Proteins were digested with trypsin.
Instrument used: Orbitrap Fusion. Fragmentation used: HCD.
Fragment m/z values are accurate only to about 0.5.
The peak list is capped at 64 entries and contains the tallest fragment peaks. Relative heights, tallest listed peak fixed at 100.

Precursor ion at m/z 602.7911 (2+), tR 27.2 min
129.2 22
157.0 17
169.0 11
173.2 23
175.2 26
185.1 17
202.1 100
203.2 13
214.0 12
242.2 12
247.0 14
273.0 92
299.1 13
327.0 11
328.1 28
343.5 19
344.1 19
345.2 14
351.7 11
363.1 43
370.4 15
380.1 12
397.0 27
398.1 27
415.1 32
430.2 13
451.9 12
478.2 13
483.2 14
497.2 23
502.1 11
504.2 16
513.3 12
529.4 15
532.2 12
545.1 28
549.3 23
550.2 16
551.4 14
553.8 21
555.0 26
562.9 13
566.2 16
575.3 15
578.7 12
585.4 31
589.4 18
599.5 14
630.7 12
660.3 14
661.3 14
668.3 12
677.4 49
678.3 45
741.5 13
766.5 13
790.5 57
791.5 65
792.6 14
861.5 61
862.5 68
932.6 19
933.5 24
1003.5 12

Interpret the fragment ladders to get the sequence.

From precursor m/z 602.7911 and charge 2+, the neutral mass comes to 1203.568 Da.

We read the y series from the C-terminus, starting from water plus a proton (19.018):
y1 175.2: +156.2 = R
y3 363.1: +187.9 = maybe G + M, or S + T; order not shown
y4 478.2: +115.1 = D
y5 549.3: +71.1 = A
y6 677.4: +128.1 = K/Q
y7 790.5: +113.1 = L/I
y8 861.5: +71.0 = A
y9 932.6: +71.1 = A
y10 1003.5: +70.9 = A
From: last y ion; to: whole peptide (MH+); difference: 201.1 = maybe N + S; order not shown

Reading from the N-terminal end, the b series starts at a proton (1.007):
b2 202.1: +201.1 = maybe N + S; order not shown
b3 273.0: +70.9 = A
b4 344.1: +71.1 = A
b5 415.1: +71.0 = A

These steps get as far as [201.1 Da]AAAL(K/Q)AD[187.9 Da]R, leaving the gaps open. I and L are not distinguished.

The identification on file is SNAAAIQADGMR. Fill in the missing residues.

201.1 Da is SN, whose residues add up to 201.075.
187.9 Da is GM, whose residues add up to 188.062.
Its calculated mass is 1203.567 Da, and the precursor gives 1203.568.

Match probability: 99%
Fragment ions: 175.2 is y1; 363.1 is y3; 478.2 is y4; 549.3 is y5; 677.4 is y6; 790.5 is y7; 861.5 is y8; 932.6 is y9; 1003.5 is y10; 202.1 is b2; 273.0 is b3; 344.1 is b4; 415.1 is b5; 157.0 is y1-H2O; 532.2 is y5-NH3; 660.3 is y6-NH3; 185.1 is b2-NH3; 327.0 is b4-NH3; 398.1 is b5-NH3